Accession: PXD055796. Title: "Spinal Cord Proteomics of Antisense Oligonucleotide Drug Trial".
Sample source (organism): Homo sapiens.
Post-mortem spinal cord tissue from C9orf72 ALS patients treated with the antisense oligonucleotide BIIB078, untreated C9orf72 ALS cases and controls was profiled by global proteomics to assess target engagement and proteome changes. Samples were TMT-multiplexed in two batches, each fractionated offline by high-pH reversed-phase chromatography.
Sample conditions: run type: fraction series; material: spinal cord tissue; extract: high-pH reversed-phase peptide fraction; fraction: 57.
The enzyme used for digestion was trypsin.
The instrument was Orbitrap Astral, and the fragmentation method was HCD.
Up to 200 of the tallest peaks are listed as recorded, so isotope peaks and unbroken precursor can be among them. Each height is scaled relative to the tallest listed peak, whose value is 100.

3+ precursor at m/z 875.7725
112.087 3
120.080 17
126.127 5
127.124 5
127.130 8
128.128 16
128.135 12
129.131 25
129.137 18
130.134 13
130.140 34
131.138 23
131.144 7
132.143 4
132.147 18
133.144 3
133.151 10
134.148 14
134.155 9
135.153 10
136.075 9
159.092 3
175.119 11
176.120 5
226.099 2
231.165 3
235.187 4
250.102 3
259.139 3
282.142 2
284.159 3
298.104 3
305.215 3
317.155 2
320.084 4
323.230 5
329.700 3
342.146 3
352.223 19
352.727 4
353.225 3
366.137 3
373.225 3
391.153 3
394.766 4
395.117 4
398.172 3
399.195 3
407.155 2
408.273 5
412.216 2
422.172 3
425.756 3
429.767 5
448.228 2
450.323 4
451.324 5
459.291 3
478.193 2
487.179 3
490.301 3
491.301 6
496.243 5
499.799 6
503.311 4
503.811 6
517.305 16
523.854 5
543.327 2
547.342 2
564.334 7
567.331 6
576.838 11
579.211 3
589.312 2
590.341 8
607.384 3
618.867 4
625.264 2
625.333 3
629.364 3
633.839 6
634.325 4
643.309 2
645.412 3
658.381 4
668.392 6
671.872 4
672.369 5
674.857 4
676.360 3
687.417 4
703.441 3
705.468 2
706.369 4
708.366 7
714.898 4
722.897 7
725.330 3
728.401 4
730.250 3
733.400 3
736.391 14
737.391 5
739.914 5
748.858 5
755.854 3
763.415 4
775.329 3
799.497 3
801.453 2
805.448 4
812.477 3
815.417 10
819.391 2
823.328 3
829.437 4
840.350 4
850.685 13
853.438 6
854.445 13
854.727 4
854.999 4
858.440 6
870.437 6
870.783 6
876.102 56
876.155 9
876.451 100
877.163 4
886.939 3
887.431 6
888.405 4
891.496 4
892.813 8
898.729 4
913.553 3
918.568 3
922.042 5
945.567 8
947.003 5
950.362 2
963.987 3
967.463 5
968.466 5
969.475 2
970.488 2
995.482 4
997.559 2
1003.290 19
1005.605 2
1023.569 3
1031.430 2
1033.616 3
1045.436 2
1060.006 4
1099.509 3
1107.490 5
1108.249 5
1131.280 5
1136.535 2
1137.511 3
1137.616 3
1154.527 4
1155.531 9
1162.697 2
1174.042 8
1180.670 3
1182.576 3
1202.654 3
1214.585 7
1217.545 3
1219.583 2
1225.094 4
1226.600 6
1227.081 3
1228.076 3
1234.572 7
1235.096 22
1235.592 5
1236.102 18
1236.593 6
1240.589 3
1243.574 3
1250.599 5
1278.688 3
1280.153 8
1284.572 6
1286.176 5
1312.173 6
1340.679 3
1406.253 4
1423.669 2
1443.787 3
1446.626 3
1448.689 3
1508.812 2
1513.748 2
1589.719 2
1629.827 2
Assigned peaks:
175.119	y1 +R
490.301	y4 +TLT
706.369	y6 +SE
853.438	y7 +F
968.466	y8 +D
1154.527	y10 +GE
1446.626	y12 +YE
231.165	b1 2+ +(+304.21)-R
703.441	b3 +IE
352.223	b3 2+
945.567	b5 +IE
590.341	b7 2+ +SF
671.872	b8 2+ +Y
736.391	b9 2+ +E
829.437	b11 2+ +GE
886.939	b12 2+ +D
259.139	y2-NH3
1136.535	y10-H2O
1137.511	y10-NH3
799.497	b4-NH3
995.482	b14-NH3 2+
1060.006	b15-NH3 2+
398.172	int SFY
112.087	Imm-R-NH3
120.080	Imm-F
136.075	Imm-Y
305.215	cleaved tag
126.127	reporter
127.124	reporter
127.130	reporter
128.128	reporter
128.135	reporter
129.131	reporter
129.137	reporter
130.134	reporter
130.140	reporter
131.138	reporter
131.144	reporter
132.143	reporter
132.147	reporter
133.144	reporter
133.151	reporter
134.148	reporter
134.155	reporter
135.153	reporter
352.727	b3 2+ 13C
672.369	b8 2+ 13C
969.475	y8 13C
Putative IDs:
1) (+304.21)-RIEIESFYEGEDFSETLTR (0.99)
Molecular formula: C110[13C]7H178N26[15N]2O40 | Theoretical neutral mass: 2624.2931 Da | Precursor error: +1.0 ppm | Intensity explained: 32% | Organism: Homo sapiens | Termini: one end was not made by the enzyme | Order not shown by the fragments: I2-E3, I4-E5, S6-F7, G10-E11, S14-E15, T16-T18